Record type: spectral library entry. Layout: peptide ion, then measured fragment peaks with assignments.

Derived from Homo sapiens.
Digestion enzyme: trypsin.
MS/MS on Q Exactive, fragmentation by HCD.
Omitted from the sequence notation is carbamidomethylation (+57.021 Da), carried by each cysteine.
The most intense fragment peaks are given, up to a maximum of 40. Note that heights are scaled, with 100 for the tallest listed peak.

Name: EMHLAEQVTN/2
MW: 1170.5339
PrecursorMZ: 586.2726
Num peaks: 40
110.071 57 imm. H
120.081 14
129.102 17
130.085 9
133.061 100 y1
147.112 10
173.128 31
175.119 28
209.092 9
216.098 8 y2-H2O
217.082 23 y2-NH3
225.826 10
234.108 74 y2
251.151 9 int. HL
255.146 9
272.172 11
310.140 10
380.137 22 b3-H2O
381.210 17
398.149 46 b3
409.208 10
469.723 11 b8++
482.219 9
493.220 10 b4-H2O
510.207 8
511.236 22 b4
520.248 12 b9++
547.284 8
555.267 15
576.871 13
577.275 10
578.277 11
582.269 15 b5
705.350 14
711.311 14 b6
744.359 10
762.374 63
839.368 23 b7
938.436 37 b8
1039.486 12 b9
P(correct): 0.99

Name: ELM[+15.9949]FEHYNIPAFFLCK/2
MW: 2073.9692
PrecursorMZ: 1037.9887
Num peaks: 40
110.071 44 imm. H
115.334 17
115.390 23
115.445 18
120.081 100 imm. F
129.102 19 y1-H2O
130.087 16 y1-NH3
133.043 18 imm. C(cam)
136.076 13 imm. Y
141.102 14 int. PA-CO
147.113 24 y1
169.097 27 int. PA
215.139 14 a2
225.835 65
243.135 9 b2
267.113 9
289.132 12 y2-H2O
295.143 11 int. FF
301.129 9 int. HY
307.143 68 y2
316.165 24 int. PAF
372.160 18 b3-H2O
390.168 10 b3
415.176 8
420.228 22 y3
435.242 13
463.237 9 int. PAFF
567.293 19 y4
714.363 10 y5
739.341 13 b6-CH4SO
803.340 12 b6
882.454 36 y7
902.417 9
1005.993 17 prec-CH4SO++
1016.450 15 b8-CH4SO
1028.994 20 prec-H2O++
1039.976 43
1080.459 13
1129.532 18 b9-CH4SO
1193.532 26 b9
P(correct): 0.99